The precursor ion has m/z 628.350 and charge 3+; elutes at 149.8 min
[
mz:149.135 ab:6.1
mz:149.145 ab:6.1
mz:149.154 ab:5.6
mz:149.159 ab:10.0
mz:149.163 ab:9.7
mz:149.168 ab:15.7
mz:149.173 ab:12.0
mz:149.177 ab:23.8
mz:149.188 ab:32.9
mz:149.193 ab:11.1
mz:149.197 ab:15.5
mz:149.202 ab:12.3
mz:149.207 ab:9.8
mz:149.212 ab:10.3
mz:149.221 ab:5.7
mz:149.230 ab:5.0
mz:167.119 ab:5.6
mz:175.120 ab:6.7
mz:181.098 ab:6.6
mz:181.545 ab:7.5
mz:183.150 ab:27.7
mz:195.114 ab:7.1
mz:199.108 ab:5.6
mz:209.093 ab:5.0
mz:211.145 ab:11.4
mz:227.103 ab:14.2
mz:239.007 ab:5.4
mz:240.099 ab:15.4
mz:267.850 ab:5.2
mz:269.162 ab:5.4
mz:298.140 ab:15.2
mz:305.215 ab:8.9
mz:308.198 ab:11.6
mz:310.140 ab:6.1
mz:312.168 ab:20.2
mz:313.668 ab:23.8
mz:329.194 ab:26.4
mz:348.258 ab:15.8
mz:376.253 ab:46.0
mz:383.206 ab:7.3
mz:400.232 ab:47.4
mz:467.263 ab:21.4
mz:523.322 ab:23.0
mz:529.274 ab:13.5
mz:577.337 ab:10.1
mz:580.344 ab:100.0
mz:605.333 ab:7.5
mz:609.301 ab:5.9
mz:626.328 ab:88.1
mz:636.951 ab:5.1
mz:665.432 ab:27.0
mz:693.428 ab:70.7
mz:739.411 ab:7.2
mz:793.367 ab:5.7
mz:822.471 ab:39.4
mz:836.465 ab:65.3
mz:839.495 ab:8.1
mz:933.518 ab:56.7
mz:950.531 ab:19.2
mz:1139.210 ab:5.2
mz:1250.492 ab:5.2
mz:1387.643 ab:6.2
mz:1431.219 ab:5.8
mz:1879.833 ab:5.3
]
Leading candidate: (tmtpro)-AFGLEQPPLPEAPGR 0.99
Elemental formula: C80[13C]7H136N20[15N]2O24 | Theoretical neutral mass: 1882.0273 Da | Backbone bonds with an ion: 13 of 14 | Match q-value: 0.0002 | From protein: NMDA receptor synaptonuclear signaling and neuronal migration factor (Nsmf, Q99NF2) | Position in protein: 183-197 | Protein's organism: Mus musculus
Annotated peaks: 167.119 -> int PP-CO; 175.120 -> y1; 183.150 -> int PL-CO; 195.114 -> int PP; 199.108 -> int PE-CO; 209.093 -> int PE-H2O; 211.145 -> int PL; 227.103 -> int PE; 298.140 -> int PEA; 305.215 -> intact tag; 308.198 -> int PPL; 312.168 -> y3-NH3; 313.668 -> y6^2; 329.194 -> y3; 348.258 -> a1; 376.253 -> b1; 383.206 -> y4-NH3; 400.232 -> y4; 467.263 -> y9^2; 523.322 -> b2; 529.274 -> y5; 580.344 -> b3; 605.333 -> int PPLPEA; 609.301 -> y6-NH3; 626.328 -> y6; 665.432 -> a4; 693.428 -> b4; 739.411 -> y7; 822.471 -> b5; 836.465 -> y8; 933.518 -> y9; 950.531 -> b6

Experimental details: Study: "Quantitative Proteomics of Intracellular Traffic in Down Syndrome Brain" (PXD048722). The sample derives from Mus musculus. The sample: strain: Ts65Dn x B6C3F1 offspring; material: cerebral cortex synaptic fraction; extract: Triton-insoluble synaptic fraction. Peptides were produced with trypsin as the protease. The instrument used was Orbitrap Fusion.